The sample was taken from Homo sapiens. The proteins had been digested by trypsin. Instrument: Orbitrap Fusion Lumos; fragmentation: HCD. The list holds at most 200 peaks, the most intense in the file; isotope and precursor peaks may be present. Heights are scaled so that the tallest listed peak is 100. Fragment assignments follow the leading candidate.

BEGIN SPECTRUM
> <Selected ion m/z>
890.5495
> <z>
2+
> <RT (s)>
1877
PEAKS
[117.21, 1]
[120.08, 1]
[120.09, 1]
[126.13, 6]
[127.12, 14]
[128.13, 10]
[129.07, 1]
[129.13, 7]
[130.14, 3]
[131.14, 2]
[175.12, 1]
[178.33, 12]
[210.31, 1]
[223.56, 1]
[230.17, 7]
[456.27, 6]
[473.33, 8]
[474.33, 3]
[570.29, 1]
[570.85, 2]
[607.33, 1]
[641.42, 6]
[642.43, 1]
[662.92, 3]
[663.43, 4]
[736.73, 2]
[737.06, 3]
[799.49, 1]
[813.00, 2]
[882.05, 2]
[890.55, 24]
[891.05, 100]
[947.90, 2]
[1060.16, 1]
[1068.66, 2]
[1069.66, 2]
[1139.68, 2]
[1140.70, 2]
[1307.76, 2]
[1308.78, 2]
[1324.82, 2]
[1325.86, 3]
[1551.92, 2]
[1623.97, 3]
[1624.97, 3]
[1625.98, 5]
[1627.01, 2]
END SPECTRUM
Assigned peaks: reporter ion (126.13), reporter ion (127.12), reporter ion (128.13), reporter ion (129.13), reporter ion (130.14), reporter ion (131.14), cleaved tag (230.17), b2+ (456.27), y2+ (473.33), y2+ M+1 (474.33), y4+ (641.42), y9++ (662.92), y9++ M+1 (663.43), y6+ (799.49), prec-NH3++ (882.05), prec++ (890.55), b6+ (1068.66), b6+ M+1 (1069.66), b7+ (1139.68), b9+ (1307.76), b9+ M+1 (1308.78), y9+ (1324.82)
Suggested sequence: (tmt)-PEPAK(tmt)SAPAPK(tmt), very strong, 99%
Precursor error: -1.0 ppm | Precursor neutral mass: 1779.084 Da | Stretches of unproven order: P1-E2, P3-K5, P8-A9, P10-K11